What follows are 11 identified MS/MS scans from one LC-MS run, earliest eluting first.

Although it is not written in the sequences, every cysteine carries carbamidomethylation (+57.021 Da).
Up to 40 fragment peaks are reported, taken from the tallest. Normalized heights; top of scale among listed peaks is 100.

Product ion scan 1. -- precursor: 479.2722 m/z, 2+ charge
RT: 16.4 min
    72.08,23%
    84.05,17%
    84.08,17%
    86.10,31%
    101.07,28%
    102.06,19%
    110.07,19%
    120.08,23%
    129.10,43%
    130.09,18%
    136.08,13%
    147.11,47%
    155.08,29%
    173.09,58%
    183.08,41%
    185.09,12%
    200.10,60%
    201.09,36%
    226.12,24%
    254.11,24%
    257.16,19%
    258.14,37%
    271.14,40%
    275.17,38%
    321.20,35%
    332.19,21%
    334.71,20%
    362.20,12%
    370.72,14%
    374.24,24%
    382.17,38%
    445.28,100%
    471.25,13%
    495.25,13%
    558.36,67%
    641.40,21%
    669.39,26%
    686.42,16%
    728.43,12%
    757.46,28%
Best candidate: EAAQIAVQK
Conf.: 99%
Modified residues: none | Calculated monoisotopic mass: 956.5291 Da | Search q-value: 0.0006
What each peak is:
    72.08,23% = imm. V
    84.05,17% = imm. E-H2O
    84.08,17% = imm. K-NH3
    86.10,31% = imm. L/I
    101.07,28% = imm. Q
    102.06,19% = a1
    110.07,19% = unknown
    120.08,23% = unknown
    129.10,43% = y1-H2O
    130.09,18% = y1-NH3
    136.08,13% = unknown
    147.11,47% = y1
    155.08,29% = unknown
    173.09,58% = a2
    183.08,41% = b2-H2O
    185.09,12% = unknown
    200.10,60% = AQ internal
    201.09,36% = b2
    226.12,24% = unknown
    254.11,24% = b3-H2O
    257.16,19% = y2-H2O
    258.14,37% = y2-NH3
    271.14,40% = AAQ internal
    275.17,38% = y2
    321.20,35% = unknown
    332.19,21% = unknown
    334.71,20% = unknown
    362.20,12% = unknown
    370.72,14% = y7-NH3²⁺
    374.24,24% = y3
    382.17,38% = b4-H2O
    445.28,100% = y4
    471.25,13% = unknown
    495.25,13% = b5-H2O
    558.36,67% = y5
    641.40,21% = unknown
    669.39,26% = y6-NH3
    686.42,16% = y6
    728.43,12% = unknown
    757.46,28% = y7

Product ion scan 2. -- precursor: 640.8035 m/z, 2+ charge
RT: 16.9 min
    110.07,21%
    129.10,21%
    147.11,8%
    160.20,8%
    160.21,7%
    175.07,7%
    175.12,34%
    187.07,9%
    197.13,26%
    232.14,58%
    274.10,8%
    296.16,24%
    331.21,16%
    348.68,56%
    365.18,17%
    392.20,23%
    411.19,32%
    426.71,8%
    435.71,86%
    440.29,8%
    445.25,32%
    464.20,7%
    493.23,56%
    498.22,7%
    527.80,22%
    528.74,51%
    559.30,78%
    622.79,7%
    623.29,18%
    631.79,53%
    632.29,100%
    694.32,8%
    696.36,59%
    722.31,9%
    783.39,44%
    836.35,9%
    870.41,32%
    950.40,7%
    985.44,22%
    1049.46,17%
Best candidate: (pyro)-QIADSSHNNVGR
Conf.: 99%
Modified residues: cyclisation to pyroglutamate on the N-terminus | Calculated monoisotopic mass: 1279.5905 Da | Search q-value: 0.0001
What each peak is:
    110.07,21% = imm. H
    129.10,21% = unknown
    147.11,8% = unknown
    160.20,8% = unknown
    160.21,7% = unknown
    175.07,7% = SS internal
    175.12,34% = y1
    187.07,9% = AD internal
    197.13,26% = a2
    232.14,58% = y2
    274.10,8% = ADS internal
    296.16,24% = b3
    331.21,16% = y3
    348.68,56% = y6²⁺
    365.18,17% = unknown
    392.20,23% = y7²⁺
    411.19,32% = b4
    426.71,8% = y8-H2O²⁺
    435.71,86% = y8²⁺
    440.29,8% = unknown
    445.25,32% = y4
    464.20,7% = unknown
    493.23,56% = y9²⁺
    498.22,7% = b5
    527.80,22% = unknown
    528.74,51% = y10²⁺
    559.30,78% = y5
    622.79,7% = unknown
    623.29,18% = unknown
    631.79,53% = parent-H2O²⁺
    632.29,100% = parent-NH3²⁺
    694.32,8% = a7
    696.36,59% = y6
    722.31,9% = b7
    783.39,44% = y7
    836.35,9% = b8
    870.41,32% = y8
    950.40,7% = b9
    985.44,22% = y9
    1049.46,17% = b10

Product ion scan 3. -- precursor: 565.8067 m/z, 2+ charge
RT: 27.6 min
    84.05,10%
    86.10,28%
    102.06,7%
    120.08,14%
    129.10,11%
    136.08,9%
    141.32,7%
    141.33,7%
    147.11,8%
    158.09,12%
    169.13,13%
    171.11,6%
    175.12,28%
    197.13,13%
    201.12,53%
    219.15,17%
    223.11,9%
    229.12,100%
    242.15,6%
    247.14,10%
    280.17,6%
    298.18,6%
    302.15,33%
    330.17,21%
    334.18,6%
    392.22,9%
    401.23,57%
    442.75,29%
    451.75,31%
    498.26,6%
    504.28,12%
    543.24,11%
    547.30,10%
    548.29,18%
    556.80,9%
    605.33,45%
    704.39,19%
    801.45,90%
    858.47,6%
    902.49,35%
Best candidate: VETPVTSLER
Conf.: 99%
Modified residues: none | Calculated monoisotopic mass: 1129.5979 Da | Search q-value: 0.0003
What each peak is:
    84.05,10% = imm. E-H2O
    86.10,28% = imm. L/I
    102.06,7% = imm. E
    120.08,14% = unknown
    129.10,11% = unknown
    136.08,9% = unknown
    141.32,7% = unknown
    141.33,7% = unknown
    147.11,8% = unknown
    158.09,12% = y1-NH3
    169.13,13% = PV-CO internal
    171.11,6% = unknown
    175.12,28% = y1
    197.13,13% = PV internal
    201.12,53% = a2
    219.15,17% = unknown
    223.11,9% = unknown
    229.12,100% = b2
    242.15,6% = unknown
    247.14,10% = unknown
    280.17,6% = TPV-H2O internal
    298.18,6% = TPV internal
    302.15,33% = unknown
    330.17,21% = b3
    334.18,6% = unknown
    392.22,9% = y7-H2O²⁺
    401.23,57% = y7²⁺
    442.75,29% = y8-H2O²⁺
    451.75,31% = y8²⁺
    498.26,6% = unknown
    504.28,12% = y4
    543.24,11% = unknown
    547.30,10% = unknown
    548.29,18% = unknown
    556.80,9% = parent-H2O²⁺
    605.33,45% = y5
    704.39,19% = y6
    801.45,90% = y7
    858.47,6% = unknown
    902.49,35% = y8

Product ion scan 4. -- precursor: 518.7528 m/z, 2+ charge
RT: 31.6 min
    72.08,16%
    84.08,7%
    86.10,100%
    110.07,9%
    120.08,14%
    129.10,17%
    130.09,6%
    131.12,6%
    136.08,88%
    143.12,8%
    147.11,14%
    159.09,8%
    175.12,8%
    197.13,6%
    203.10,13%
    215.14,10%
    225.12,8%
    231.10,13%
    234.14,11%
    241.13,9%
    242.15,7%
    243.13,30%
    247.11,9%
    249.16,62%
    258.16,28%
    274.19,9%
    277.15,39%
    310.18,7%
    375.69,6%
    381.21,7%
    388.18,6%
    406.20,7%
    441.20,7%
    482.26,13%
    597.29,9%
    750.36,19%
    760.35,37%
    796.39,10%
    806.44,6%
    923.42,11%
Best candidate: LYYDTFSK
Conf.: 99%
Modified residues: none | Calculated monoisotopic mass: 1035.4913 Da | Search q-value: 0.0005
What each peak is:
    72.08,16% = unknown
    84.08,7% = imm. K-NH3
    86.10,100% = imm. L/I
    110.07,9% = unknown
    120.08,14% = imm. F
    129.10,17% = y1-H2O
    130.09,6% = y1-NH3
    131.12,6% = unknown
    136.08,88% = imm. Y
    143.12,8% = unknown
    147.11,14% = y1
    159.09,8% = unknown
    175.12,8% = unknown
    197.13,6% = unknown
    203.10,13% = unknown
    215.14,10% = unknown
    225.12,8% = unknown
    231.10,13% = unknown
    234.14,11% = y2
    241.13,9% = unknown
    242.15,7% = unknown
    243.13,30% = unknown
    247.11,9% = unknown
    249.16,62% = a2
    258.16,28% = unknown
    274.19,9% = unknown
    277.15,39% = b2
    310.18,7% = unknown
    375.69,6% = unknown
    381.21,7% = y3
    388.18,6% = unknown
    406.20,7% = unknown
    441.20,7% = unknown
    482.26,13% = y4
    597.29,9% = y5
    750.36,19% = unknown
    760.35,37% = y6
    796.39,10% = unknown
    806.44,6% = unknown
    923.42,11% = y7

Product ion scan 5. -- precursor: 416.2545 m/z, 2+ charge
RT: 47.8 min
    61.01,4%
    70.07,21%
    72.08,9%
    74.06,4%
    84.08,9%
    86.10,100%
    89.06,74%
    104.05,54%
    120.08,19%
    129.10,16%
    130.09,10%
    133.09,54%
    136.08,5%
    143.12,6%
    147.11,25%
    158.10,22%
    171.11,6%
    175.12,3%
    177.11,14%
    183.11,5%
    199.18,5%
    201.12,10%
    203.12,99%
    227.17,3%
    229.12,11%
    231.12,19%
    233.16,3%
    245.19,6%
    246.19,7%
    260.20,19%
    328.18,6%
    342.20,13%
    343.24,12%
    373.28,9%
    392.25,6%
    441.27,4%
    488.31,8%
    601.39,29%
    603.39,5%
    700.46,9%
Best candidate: MVIDILK
Conf.: 99%
Modified residues: none | Calculated monoisotopic mass: 830.4936 Da | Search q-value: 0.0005
What each peak is:
    61.01,4% = unknown
    70.07,21% = unknown
    72.08,9% = imm. V
    74.06,4% = unknown
    84.08,9% = imm. K-NH3
    86.10,100% = imm. L/I
    89.06,74% = unknown
    104.05,54% = imm. M
    120.08,19% = unknown
    129.10,16% = y1-H2O
    130.09,10% = y1-NH3
    133.09,54% = unknown
    136.08,5% = unknown
    143.12,6% = unknown
    147.11,25% = y1
    158.10,22% = unknown
    171.11,6% = unknown
    175.12,3% = unknown
    177.11,14% = unknown
    183.11,5% = unknown
    199.18,5% = IL-CO internal
    201.12,10% = ID-CO internal
    203.12,99% = a2
    227.17,3% = IL internal
    229.12,11% = ID internal
    231.12,19% = b2
    233.16,3% = unknown
    245.19,6% = unknown
    246.19,7% = unknown
    260.20,19% = y2
    328.18,6% = unknown
    342.20,13% = IDI internal
    343.24,12% = unknown
    373.28,9% = y3
    392.25,6% = unknown
    441.27,4% = VIDI internal
    488.31,8% = y4
    601.39,29% = y5
    603.39,5% = unknown
    700.46,9% = y6

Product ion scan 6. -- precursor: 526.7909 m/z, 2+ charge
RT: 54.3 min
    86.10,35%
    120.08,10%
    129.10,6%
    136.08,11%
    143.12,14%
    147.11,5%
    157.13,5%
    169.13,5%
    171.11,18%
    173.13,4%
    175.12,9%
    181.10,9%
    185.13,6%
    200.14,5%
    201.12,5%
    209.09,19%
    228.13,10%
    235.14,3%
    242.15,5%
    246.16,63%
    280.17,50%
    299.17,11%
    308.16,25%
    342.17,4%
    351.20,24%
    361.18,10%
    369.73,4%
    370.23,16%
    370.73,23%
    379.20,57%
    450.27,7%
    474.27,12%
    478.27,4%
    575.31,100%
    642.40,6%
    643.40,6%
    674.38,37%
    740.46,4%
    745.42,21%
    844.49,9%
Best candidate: (pyro)-QPVAVTLDAR
Conf.: 99%
Modified residues: cyclisation to pyroglutamate on the N-terminus | Calculated monoisotopic mass: 1051.5662 Da | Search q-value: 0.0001
What each peak is:
    86.10,35% = imm. L/I
    120.08,10% = unknown
    129.10,6% = unknown
    136.08,11% = unknown
    143.12,14% = VA-CO internal
    147.11,5% = unknown
    157.13,5% = unknown
    169.13,5% = unknown
    171.11,18% = VA internal
    173.13,4% = VT-CO internal
    175.12,9% = y1
    181.10,9% = a2
    185.13,6% = unknown
    200.14,5% = unknown
    201.12,5% = VT internal
    209.09,19% = b2
    228.13,10% = unknown
    235.14,3% = unknown
    242.15,5% = unknown
    246.16,63% = y2
    280.17,50% = a3
    299.17,11% = unknown
    308.16,25% = b3
    342.17,4% = unknown
    351.20,24% = a4
    361.18,10% = y3
    369.73,4% = unknown
    370.23,16% = unknown
    370.73,23% = unknown
    379.20,57% = b4
    450.27,7% = a5
    474.27,12% = y4
    478.27,4% = b5
    575.31,100% = y5
    642.40,6% = unknown
    643.40,6% = unknown
    674.38,37% = y6
    740.46,4% = unknown
    745.42,21% = y7
    844.49,9% = y8

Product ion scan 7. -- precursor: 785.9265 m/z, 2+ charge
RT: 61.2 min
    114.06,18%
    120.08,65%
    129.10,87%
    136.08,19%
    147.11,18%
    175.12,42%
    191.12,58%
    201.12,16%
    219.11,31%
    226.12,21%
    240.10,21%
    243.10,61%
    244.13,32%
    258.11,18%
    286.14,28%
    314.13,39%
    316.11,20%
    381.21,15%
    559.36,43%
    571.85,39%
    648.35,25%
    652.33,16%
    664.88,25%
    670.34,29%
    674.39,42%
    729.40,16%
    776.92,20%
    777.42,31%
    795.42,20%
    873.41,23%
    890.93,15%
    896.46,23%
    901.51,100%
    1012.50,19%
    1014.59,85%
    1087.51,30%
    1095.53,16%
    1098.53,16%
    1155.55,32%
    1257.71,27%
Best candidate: (ac)-AEADKLNIDSIIAR
Conf.: 99%
Modified residues: acetylation on the N-terminus | Calculated monoisotopic mass: 1569.8362 Da | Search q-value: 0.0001
What each peak is:
    114.06,18% = b1
    120.08,65% = unknown
    129.10,87% = unknown
    136.08,19% = unknown
    147.11,18% = unknown
    175.12,42% = y1
    191.12,58% = unknown
    201.12,16% = SI internal
    219.11,31% = unknown
    226.12,21% = unknown
    240.10,21% = unknown
    243.10,61% = b2
    244.13,32% = DK internal
    258.11,18% = unknown
    286.14,28% = a3
    314.13,39% = b3
    316.11,20% = EAD internal
    381.21,15% = unknown
    559.36,43% = y5
    571.85,39% = y10²⁺
    648.35,25% = unknown
    652.33,16% = b6-H2O
    664.88,25% = y12²⁺
    670.34,29% = b6
    674.39,42% = y6
    729.40,16% = y13²⁺
    776.92,20% = parent-H2O²⁺
    777.42,31% = parent-NH3²⁺
    795.42,20% = unknown
    873.41,23% = unknown
    890.93,15% = unknown
    896.46,23% = unknown
    901.51,100% = y8
    1012.50,19% = b9
    1014.59,85% = y9
    1087.51,30% = unknown
    1095.53,16% = unknown
    1098.53,16% = unknown
    1155.55,32% = unknown
    1257.71,27% = y11

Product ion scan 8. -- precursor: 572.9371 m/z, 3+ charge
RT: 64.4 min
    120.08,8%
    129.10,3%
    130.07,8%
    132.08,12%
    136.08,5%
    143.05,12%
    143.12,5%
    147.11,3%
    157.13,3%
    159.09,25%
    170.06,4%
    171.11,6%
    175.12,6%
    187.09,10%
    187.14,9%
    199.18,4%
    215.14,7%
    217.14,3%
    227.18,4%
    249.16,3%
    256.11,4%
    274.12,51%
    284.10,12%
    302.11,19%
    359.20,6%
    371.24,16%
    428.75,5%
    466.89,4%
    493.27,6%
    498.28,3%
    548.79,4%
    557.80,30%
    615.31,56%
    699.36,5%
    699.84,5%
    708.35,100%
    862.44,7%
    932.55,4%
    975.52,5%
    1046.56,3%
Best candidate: DWWDEEDLLRPSR
Conf.: 99%
Modified residues: none | Calculated monoisotopic mass: 1715.7903 Da | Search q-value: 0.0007
What each peak is:
    120.08,8% = unknown
    129.10,3% = unknown
    130.07,8% = unknown
    132.08,12% = unknown
    136.08,5% = unknown
    143.05,12% = unknown
    143.12,5% = unknown
    147.11,3% = unknown
    157.13,3% = unknown
    159.09,25% = imm. W
    170.06,4% = unknown
    171.11,6% = unknown
    175.12,6% = y1
    187.09,10% = unknown
    187.14,9% = unknown
    199.18,4% = LL-CO internal
    215.14,7% = unknown
    217.14,3% = unknown
    227.18,4% = LL internal
    249.16,3% = unknown
    256.11,4% = unknown
    274.12,51% = a2
    284.10,12% = b2-H2O
    302.11,19% = b2
    359.20,6% = y3
    371.24,16% = y6²⁺
    428.75,5% = y7²⁺
    466.89,4% = unknown
    493.27,6% = y8²⁺
    498.28,3% = y4-NH3
    548.79,4% = y9-H2O²⁺
    557.80,30% = y9²⁺
    615.31,56% = y10²⁺
    699.36,5% = unknown
    699.84,5% = y11-NH3²⁺
    708.35,100% = y11²⁺
    862.44,7% = unknown
    932.55,4% = unknown
    975.52,5% = unknown
    1046.56,3% = unknown

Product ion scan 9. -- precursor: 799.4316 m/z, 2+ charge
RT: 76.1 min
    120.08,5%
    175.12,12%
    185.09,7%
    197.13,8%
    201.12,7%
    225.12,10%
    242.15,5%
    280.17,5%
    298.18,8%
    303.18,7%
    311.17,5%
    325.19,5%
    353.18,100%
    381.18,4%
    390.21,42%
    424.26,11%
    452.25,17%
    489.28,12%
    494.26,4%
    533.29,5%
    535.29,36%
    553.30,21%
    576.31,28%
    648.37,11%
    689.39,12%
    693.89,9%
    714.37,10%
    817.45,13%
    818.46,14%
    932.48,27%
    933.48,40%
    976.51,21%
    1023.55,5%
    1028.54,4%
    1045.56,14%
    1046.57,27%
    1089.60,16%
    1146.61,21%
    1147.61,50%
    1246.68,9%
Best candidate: (pyro)-QLQVTLDQLSVSQR
Conf.: 99%
Modified residues: cyclisation to pyroglutamate on the N-terminus | Calculated monoisotopic mass: 1596.8471 Da | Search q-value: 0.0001
What each peak is:
    120.08,5% = unknown
    175.12,12% = y1
    185.09,7% = unknown
    197.13,8% = a2
    201.12,7% = VT internal
    225.12,10% = b2
    242.15,5% = LQ internal
    280.17,5% = unknown
    298.18,8% = unknown
    303.18,7% = y2
    311.17,5% = unknown
    325.19,5% = a3
    353.18,100% = b3
    381.18,4% = unknown
    390.21,42% = y3
    424.26,11% = a4
    452.25,17% = b4
    489.28,12% = y4
    494.26,4% = unknown
    533.29,5% = unknown
    535.29,36% = b5-H2O
    553.30,21% = b5
    576.31,28% = y5
    648.37,11% = b6-H2O
    689.39,12% = y6
    693.89,9% = unknown
    714.37,10% = unknown
    817.45,13% = y7
    818.46,14% = unknown
    932.48,27% = y8
    933.48,40% = unknown
    976.51,21% = unknown
    1023.55,5% = unknown
    1028.54,4% = y9-NH3
    1045.56,14% = y9
    1046.57,27% = unknown
    1089.60,16% = unknown
    1146.61,21% = y10
    1147.61,50% = unknown
    1246.68,9% = unknown

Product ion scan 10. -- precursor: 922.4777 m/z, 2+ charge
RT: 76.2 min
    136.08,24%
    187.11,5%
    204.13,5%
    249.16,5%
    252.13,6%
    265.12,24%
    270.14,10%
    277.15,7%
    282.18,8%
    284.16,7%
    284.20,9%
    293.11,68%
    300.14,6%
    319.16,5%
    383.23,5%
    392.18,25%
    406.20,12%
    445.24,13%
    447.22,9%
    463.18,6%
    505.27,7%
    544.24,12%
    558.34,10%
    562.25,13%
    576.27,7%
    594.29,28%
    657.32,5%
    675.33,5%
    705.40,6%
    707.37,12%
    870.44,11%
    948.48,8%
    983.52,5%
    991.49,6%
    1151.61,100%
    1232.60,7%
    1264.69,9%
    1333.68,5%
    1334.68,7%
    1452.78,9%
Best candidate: YEVSTIPALYIFQDGK
Conf.: 99%
Modified residues: none | Calculated monoisotopic mass: 1842.9404 Da | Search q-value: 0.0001
What each peak is:
    136.08,24% = imm. Y
    187.11,5% = y2-NH3
    204.13,5% = y2
    249.16,5% = LY-CO internal
    252.13,6% = unknown
    265.12,24% = a2
    270.14,10% = unknown
    277.15,7% = LY internal
    282.18,8% = IPA internal
    284.16,7% = unknown
    284.20,9% = unknown
    293.11,68% = b2
    300.14,6% = unknown
    319.16,5% = y3
    383.23,5% = TIPA internal
    392.18,25% = b3
    406.20,12% = unknown
    445.24,13% = PALY internal
    447.22,9% = y4
    463.18,6% = unknown
    505.27,7% = unknown
    544.24,12% = unknown
    558.34,10% = unknown
    562.25,13% = b5-H2O
    576.27,7% = unknown
    594.29,28% = y5
    657.32,5% = unknown
    675.33,5% = b6-H2O
    705.40,6% = PALYIF internal
    707.37,12% = y6
    870.44,11% = y7
    948.48,8% = unknown
    983.52,5% = y8
    991.49,6% = unknown
    1151.61,100% = y10
    1232.60,7% = unknown
    1264.69,9% = y11
    1333.68,5% = unknown
    1334.68,7% = unknown
    1452.78,9% = y13

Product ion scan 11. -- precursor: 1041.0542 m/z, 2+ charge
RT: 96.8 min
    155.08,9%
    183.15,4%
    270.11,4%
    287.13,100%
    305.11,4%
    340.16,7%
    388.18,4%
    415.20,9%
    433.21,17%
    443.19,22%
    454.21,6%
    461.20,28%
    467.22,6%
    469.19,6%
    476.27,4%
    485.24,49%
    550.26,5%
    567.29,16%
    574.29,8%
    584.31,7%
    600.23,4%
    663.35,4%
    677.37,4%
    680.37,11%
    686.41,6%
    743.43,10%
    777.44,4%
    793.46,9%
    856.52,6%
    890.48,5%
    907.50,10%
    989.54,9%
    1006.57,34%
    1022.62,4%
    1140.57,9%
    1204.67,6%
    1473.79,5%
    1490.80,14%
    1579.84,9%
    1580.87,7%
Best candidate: QVSYLPGGQNLLLNVPTPGN
Conf.: 90%
Modified residues: none | Calculated monoisotopic mass: 2080.0953 Da | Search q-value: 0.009
What each peak is:
    155.08,9% = PG internal
    183.15,4% = unknown
    270.11,4% = y3-NH3
    287.13,100% = y3
    305.11,4% = unknown
    340.16,7% = PGGQ internal
    388.18,4% = y4
    415.20,9% = unknown
    433.21,17% = unknown
    443.19,22% = unknown
    454.21,6% = PGGQN internal
    461.20,28% = b4-NH3
    467.22,6% = y5-H2O
    469.19,6% = unknown
    476.27,4% = unknown
    485.24,49% = y5
    550.26,5% = unknown
    567.29,16% = PGGQNL internal
    574.29,8% = b5-NH3
    584.31,7% = y6
    600.23,4% = unknown
    663.35,4% = unknown
    677.37,4% = unknown
    680.37,11% = unknown
    686.41,6% = unknown
    743.43,10% = unknown
    777.44,4% = unknown
    793.46,9% = unknown
    856.52,6% = unknown
    890.48,5% = unknown
    907.50,10% = y9-NH3
    989.54,9% = unknown
    1006.57,34% = unknown
    1022.62,4% = unknown
    1140.57,9% = b11-NH3
    1204.67,6% = unknown
    1473.79,5% = unknown
    1490.80,14% = y15
    1579.84,9% = b15-NH3
    1580.87,7% = unknown

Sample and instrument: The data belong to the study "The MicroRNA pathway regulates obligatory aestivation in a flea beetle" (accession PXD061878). The material is from Psylliodes chrysocephalus. Sample details: material: whole body, adult females (pool of 4). Cleavage enzyme: trypsin. Setup: Q Exactive, HCD.